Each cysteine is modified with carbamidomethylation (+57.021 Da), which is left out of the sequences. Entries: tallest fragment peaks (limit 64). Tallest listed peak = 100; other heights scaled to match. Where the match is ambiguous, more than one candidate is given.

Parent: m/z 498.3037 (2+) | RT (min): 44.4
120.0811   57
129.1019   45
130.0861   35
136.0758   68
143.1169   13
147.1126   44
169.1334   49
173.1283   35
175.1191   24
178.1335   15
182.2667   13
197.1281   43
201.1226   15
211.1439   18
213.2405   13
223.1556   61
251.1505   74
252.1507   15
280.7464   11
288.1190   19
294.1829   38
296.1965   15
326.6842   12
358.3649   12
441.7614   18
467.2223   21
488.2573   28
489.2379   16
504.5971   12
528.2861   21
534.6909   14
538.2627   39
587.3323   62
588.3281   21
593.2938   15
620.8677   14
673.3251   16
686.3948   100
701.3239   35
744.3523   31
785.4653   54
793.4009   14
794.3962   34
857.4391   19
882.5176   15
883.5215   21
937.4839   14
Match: LPVVVQNAR
Confidence: high, 99%
Next best: none close
Modified residues: none | Monoisotopic mass: 994.5924 Da | Error: +0.5 ppm | Cleavages seen: 6 of 8 | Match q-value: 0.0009 | Observed mass: 994.593 Da | Order not shown by the fragments: Q6-A8
Annotation: 175.1191: y1; 211.1439: b2; 296.1965: int(PVV); 441.7614: y8++; 488.2573: y4; 587.3323: y5; 686.3948: y6; 785.4653: y7; 882.5176: y8
Probable co-eluting peptide: HLTDAYFK [z=2] - 147.1126: y1; 251.1505: b2; 294.1829: y2; 467.2223: b4; 528.2861: y4; 538.2627: b5; 701.3239: b6; 744.3523: y6; 857.4391: y7

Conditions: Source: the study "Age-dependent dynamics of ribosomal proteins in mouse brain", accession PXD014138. Sample origin: Mus musculus. Experimental condition: strain: CD-1 IGS. Digestion enzyme: trypsin. Analysis was carried out on Orbitrap Fusion.